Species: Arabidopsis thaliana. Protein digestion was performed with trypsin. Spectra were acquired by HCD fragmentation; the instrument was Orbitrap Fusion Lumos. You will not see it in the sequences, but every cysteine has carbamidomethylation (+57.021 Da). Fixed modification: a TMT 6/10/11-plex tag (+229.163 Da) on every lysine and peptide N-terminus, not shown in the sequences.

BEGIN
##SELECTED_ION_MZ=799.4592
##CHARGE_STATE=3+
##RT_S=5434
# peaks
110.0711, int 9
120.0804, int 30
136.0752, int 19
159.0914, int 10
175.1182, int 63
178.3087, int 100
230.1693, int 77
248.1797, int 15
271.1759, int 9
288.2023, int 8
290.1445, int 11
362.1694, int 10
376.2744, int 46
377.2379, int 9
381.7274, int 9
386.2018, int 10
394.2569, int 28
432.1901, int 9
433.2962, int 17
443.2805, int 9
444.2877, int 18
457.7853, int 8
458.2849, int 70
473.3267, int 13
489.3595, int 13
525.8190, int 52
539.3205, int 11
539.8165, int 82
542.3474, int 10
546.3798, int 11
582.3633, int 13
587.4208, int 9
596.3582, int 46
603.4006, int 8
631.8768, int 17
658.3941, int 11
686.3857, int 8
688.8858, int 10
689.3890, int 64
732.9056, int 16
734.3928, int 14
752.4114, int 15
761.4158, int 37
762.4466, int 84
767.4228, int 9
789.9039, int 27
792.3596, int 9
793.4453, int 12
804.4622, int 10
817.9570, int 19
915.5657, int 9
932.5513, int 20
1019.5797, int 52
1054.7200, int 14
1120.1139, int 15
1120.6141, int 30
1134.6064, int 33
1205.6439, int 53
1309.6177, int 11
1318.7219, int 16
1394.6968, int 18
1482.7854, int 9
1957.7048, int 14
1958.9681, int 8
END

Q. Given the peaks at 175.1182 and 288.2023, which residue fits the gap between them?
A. Spacing 113.0841 -> leucine or isoleucine (L/I), residue mass 113.0841.

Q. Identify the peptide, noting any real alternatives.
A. KAEQYLADSGIPYTIIR [almost certain, 99%]

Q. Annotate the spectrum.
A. y6 (762.4466), b5++ (539.8165), whole tag (230.1693), b4++ (458.2849), b8++ (689.3890), y1 (175.1182), y11 (1205.6439), y9 (1019.5797), b6++ (596.3582), b10++ (761.4158), y10 (1134.6064), b3++ (394.2569), y8 (932.5513), b11++ (817.9570), Y immonium (136.0752), b7++ (631.8768), b9++ (732.9056), y12 (1318.7219), b10-H2O++ (752.4114), p-H2O+++ (793.4453), internal PYT (362.1694), b4 (915.5657), y6++ (381.7274), b1 (587.4208), y2-NH3 (271.1759), y2 (288.2023)

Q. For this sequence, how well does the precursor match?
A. The calculated m/z comes out at 799.4578, for an error of +1.7 ppm.

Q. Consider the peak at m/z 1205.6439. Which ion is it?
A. m/z 1205.6439 is labelled y11, which refers to the last 11 residues (ADSGIPYTIIR), charge 1+.

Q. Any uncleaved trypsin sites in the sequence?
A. The sequence shows 1: after K1.

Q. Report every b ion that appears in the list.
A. b1, b3, b4, b5, b6, b7, b8, b9, b10 and b11.